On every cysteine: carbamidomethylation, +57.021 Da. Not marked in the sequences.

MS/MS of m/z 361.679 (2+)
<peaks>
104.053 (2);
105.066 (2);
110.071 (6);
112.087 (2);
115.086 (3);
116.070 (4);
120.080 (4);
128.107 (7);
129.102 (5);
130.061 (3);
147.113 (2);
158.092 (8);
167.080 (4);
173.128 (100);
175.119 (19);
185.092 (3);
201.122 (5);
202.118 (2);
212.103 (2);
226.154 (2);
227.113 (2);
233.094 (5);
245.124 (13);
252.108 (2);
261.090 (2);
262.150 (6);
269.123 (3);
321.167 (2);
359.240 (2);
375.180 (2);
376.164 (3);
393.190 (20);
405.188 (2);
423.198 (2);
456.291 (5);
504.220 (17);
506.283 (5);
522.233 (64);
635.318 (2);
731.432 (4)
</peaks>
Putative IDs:
- SLGASCK, 75%
Neutral mass: 721.343 Da
Annotated peaks: 129.10 (y1-18), 147.11 (y1), 173.13 (a2), 201.12 (b2), 376.16 (y3-18), 504.22 (y5-18), 522.23 (y5), 635.32 (y6)

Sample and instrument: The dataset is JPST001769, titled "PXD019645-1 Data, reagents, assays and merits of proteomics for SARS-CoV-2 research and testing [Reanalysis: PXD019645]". Cleavage enzyme: trypsin. The measurements were made on Orbitrap Fusion Lumos.